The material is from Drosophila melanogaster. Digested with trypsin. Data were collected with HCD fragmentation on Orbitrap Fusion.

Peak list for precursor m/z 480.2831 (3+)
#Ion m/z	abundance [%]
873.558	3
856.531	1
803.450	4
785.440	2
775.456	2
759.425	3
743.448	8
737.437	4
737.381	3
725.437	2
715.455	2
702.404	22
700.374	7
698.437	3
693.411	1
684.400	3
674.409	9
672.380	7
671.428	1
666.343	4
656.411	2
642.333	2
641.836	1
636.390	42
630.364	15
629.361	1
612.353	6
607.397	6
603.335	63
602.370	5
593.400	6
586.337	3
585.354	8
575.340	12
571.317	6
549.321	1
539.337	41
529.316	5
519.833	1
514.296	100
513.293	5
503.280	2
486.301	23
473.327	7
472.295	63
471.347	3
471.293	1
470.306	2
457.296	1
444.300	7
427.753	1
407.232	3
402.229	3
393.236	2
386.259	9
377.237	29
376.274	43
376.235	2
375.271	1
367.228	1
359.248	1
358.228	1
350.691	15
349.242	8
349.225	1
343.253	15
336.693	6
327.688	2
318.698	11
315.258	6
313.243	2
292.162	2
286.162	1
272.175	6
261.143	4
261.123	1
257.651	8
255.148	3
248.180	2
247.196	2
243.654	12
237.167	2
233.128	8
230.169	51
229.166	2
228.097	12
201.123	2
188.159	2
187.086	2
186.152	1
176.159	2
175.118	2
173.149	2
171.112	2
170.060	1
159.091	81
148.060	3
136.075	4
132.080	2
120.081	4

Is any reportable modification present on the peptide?
Yes. Present: a TMT 6/10/11-plex tag on the N-terminus and a TMT 6/10/11-plex tag on K8.

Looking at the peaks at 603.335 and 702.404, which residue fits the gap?
The interval measures 99.069 and matches valine (V), residue mass 99.068.

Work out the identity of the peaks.
603.335 (b3); 472.295 (b2); 230.169 (intact tag); 376.274 (y1); 636.390 (y3); 539.337 (y2); 702.404 (b4); 343.253 (b1); 575.340 (a3); 318.698 (y3++); 674.409 (a4); 444.300 (a2); 315.258 (a1); 136.075 (immonium Y); 803.450 (b5); 737.437 (y4); 785.440 (b5-H2O); 775.456 (a5); 359.248 (y1-NH3)

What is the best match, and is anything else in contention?
[TMT6plex]-LEMVTPYK[TMT6plex]
Certainty: almost certain
Alternatives: nothing close

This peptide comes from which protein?
Ubiquinone biosynthesis protein COQ9, mitochondrial (Coq9, Q8MKN0), residues 197 to 204.

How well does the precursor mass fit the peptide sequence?
Calculated m/z: 480.2842; error: -2.3 ppm.

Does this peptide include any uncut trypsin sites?
It has none.